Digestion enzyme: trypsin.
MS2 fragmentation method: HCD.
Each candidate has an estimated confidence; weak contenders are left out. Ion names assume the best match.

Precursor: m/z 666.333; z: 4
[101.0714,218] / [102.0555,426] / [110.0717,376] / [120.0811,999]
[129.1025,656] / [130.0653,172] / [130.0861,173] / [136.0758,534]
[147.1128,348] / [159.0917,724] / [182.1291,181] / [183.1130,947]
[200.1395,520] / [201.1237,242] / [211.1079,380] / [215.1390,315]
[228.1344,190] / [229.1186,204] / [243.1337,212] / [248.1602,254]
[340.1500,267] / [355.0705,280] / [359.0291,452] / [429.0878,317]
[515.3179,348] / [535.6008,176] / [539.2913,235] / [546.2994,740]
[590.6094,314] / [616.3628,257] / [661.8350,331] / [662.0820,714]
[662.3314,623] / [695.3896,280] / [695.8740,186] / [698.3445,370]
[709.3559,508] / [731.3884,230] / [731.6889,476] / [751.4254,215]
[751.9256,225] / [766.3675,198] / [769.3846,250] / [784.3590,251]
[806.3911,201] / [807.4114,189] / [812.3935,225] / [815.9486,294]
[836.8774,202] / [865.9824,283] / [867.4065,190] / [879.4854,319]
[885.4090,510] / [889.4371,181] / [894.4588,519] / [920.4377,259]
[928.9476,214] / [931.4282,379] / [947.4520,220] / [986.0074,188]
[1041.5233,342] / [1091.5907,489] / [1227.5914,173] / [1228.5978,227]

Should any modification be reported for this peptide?
No, nothing to report.

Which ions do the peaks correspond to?
147.1128 (y1 +K); 248.1602 (y2 +T); 515.3179 (y5 +PGI); 616.3628 (y6 +T); 731.3884 (y7 +D); 894.4588 (y8 +Y); 1041.5233 (y9 +F); 1227.5914 (y10 +W); 889.4371 (y15^2+); 731.6889 (y19^3+); 769.3846 (y20^3+ +L); 812.3935 (y21^3+ +E); 228.1344 (b2 +QV); 129.1025 (y1-H2O); 130.0861 (y1-NH3); 201.1237 (y4-NH3^2+); 211.1079 (b2-NH3); 340.1500 (b3-NH3); 867.4065 (b8-H2O); 709.3559 (b13-H2O^2+); 101.0714 (a1); 200.1395 (a2); 661.8350 (parent-H2O^4+); 662.0820 (parent-NH3^4+); 215.1390 (internal-LT); 229.1186 (internal-VE); 243.1337 (internal-EL); 102.0555 (immonium E); 110.0717 (immonium H); 120.0811 (immonium F); 136.0758 (immonium Y); 159.0917 (immonium W); 662.3314 (parent-NH3^4+ isotope); 1228.5978 (y10 isotope)

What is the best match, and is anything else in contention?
{"QVELTAQDVKDAHWFYDTPGITK": 0.99}

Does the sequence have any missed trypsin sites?
1; cleavage was missed after K10.

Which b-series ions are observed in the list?
b2.